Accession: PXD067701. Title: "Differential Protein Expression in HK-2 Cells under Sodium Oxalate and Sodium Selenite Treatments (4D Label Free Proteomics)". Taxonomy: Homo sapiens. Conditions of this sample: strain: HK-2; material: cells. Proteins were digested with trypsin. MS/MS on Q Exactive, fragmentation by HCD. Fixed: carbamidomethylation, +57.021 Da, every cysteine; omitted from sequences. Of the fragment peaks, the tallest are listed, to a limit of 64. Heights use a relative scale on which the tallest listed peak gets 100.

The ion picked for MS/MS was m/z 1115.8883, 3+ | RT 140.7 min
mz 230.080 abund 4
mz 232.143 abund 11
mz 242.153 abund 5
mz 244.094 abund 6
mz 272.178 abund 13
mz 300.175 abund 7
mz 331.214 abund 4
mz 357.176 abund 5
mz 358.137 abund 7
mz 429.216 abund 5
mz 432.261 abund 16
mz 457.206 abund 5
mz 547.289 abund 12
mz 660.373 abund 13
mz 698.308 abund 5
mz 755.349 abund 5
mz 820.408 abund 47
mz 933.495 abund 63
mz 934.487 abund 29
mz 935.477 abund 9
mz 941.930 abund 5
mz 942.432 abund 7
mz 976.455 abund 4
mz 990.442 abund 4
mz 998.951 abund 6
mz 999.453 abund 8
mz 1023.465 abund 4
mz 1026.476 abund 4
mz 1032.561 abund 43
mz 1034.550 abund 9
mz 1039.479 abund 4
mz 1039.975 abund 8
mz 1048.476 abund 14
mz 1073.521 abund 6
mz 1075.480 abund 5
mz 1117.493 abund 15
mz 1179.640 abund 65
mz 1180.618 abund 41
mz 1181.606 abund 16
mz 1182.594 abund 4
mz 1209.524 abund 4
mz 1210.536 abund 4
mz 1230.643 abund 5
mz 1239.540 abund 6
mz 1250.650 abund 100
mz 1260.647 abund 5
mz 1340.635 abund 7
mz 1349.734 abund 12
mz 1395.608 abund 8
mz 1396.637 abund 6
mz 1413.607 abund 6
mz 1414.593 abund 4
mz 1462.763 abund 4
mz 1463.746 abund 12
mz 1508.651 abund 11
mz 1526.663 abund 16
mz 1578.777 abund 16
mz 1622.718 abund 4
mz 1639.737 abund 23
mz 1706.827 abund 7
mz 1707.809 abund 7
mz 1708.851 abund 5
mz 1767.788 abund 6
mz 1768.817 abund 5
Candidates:
- WLEDNLDHTDSSLLQDNVAFVLCLDTVGR - 99%
Mods: only the fixed ones; Chemical formula: C145H225N39O50S; Calculated mass: 3344.5983 Da; Error: +13.4 ppm; Share of listed intensity explained: 76%; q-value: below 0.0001; Source protein: BOS complex subunit NCLN (NCLN, Q969V3); Location: 288-316; Measured neutral mass: 3344.643 Da; Stretches of unproven order: W1-L2, D4-D7, T9-D10, G28-R29
Fragment annotation:
mz,ion
230.080,internal DN
232.143,y2
242.153,internal LQ
244.094,internal QD
272.178,a2
300.175,b2
331.214,y3
358.137,internal QDN
429.216,b3
432.261,y4
457.206,internal QDNV
547.289,y5
660.373,y6
698.308,b12-H2O++
755.349,b13-NH3++
820.408,y7
933.495,y8
941.930,b16++
942.432,b16++ M+1
990.442,b17-NH3++
998.951,b17++
999.453,b17++ M+1
1023.465,b8
1032.561,y9
1039.479,b18-H2O++
1039.975,b18-NH3++
1048.476,b18++
1075.480,b19-NH3++
1179.640,y10
1230.643,y22++
1239.540,b10
1250.650,y11
1349.734,y12
1395.608,b12-H2O
1413.607,b12
1463.746,y13
1508.651,b13-H2O
1526.663,b13
1578.777,y14
1622.718,b14-NH3
1639.737,b14
1706.827,y15
1767.788,b15